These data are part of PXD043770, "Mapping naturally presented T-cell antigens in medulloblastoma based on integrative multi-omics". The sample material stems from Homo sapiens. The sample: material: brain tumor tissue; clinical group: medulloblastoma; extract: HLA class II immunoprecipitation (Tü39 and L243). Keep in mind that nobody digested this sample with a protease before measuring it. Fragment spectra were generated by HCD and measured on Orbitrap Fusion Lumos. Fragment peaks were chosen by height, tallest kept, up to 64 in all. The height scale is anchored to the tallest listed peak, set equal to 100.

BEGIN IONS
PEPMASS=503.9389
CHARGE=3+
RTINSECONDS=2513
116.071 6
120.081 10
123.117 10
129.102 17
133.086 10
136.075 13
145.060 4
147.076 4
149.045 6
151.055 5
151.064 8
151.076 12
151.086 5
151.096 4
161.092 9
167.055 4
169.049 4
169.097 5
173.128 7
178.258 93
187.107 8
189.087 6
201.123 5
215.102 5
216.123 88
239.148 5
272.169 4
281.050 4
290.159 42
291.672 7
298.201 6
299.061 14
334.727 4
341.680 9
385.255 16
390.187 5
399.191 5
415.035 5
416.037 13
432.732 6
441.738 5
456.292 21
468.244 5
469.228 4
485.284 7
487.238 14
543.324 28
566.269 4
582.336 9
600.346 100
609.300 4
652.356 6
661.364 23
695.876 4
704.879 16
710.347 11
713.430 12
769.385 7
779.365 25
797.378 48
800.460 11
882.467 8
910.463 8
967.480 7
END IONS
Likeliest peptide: TSTRTYSLGSALRP (confidence 0.99)
Mods: none; Calculated mass: 1508.7947 Da; Explained intensity: 49%; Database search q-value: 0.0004; Source protein: Vimentin (VIM, P08670); Position in protein: 33-46; Taxon: Homo sapiens; Measured neutral mass: 1508.795 Da; Stretches of unproven order: T3-Y6
Peaks accounted for: {"y1": 116.071, "y2": 272.169, "y3": 385.255, "y4": 456.292, "y5": 543.324, "y6": 600.346, "y7": 713.430, "y8": 800.460, "y12(2+)": 661.364, "y13(2+)": 704.879, "b2": 189.087, "b6": 710.347, "b7": 797.378, "b7(2+)": 399.191, "b8": 910.463, "b9": 967.480, "y6-H2O": 582.336, "y6-H2O(2+)": 291.672, "y12-H2O(2+)": 652.356, "y13-H2O(2+)": 695.876, "b7-H2O": 779.365, "b7-H2O(2+)": 390.187, "a2": 161.092, "a7": 769.385, "a8": 882.467, "int GS": 145.060, "int SL-CO": 173.128, "int SL": 201.123, "imm. Y": 136.075}